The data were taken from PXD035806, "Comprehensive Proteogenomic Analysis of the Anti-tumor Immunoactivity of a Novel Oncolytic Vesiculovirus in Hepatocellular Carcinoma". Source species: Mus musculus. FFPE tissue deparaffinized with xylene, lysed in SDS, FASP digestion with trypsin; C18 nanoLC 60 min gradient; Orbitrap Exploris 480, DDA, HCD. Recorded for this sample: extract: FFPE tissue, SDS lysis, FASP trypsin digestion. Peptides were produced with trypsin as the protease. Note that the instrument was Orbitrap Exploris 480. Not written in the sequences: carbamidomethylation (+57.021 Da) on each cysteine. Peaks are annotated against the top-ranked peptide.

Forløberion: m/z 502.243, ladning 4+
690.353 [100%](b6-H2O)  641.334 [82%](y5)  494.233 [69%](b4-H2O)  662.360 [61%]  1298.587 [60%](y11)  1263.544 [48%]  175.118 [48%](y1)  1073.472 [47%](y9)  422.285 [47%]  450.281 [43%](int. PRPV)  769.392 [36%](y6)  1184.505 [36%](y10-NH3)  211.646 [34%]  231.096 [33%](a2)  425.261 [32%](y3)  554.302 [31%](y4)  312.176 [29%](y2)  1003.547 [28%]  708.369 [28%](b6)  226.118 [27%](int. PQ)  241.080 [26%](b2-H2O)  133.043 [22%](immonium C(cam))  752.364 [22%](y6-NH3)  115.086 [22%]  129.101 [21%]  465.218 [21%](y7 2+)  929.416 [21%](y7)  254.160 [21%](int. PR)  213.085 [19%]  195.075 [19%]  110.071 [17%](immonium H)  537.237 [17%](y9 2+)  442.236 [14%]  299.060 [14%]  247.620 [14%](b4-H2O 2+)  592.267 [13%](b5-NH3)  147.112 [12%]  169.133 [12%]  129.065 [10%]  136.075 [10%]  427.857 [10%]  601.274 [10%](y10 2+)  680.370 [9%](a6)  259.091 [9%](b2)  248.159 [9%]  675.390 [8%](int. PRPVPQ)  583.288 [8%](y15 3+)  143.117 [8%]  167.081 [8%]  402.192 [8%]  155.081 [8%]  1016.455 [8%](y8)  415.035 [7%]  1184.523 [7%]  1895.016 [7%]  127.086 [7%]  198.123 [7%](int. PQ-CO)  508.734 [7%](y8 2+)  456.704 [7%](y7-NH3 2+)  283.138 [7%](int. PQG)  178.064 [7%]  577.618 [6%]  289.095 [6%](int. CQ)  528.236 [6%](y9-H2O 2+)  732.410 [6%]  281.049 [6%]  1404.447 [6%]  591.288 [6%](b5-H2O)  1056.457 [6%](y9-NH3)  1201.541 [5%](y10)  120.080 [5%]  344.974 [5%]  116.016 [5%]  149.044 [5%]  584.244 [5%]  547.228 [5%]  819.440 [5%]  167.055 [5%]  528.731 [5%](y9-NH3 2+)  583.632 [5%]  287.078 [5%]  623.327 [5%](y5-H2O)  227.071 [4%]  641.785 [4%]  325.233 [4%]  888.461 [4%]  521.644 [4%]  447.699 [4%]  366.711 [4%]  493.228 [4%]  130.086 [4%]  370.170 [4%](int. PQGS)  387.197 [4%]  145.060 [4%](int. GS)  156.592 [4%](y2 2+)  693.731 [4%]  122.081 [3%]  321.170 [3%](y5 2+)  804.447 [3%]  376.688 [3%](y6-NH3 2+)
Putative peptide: EEPRPVPQGSCQSELHR (confidence 0.99)
Mods: only the fixed ones | Share of listed intensity explained: 64% | Species: Mus musculus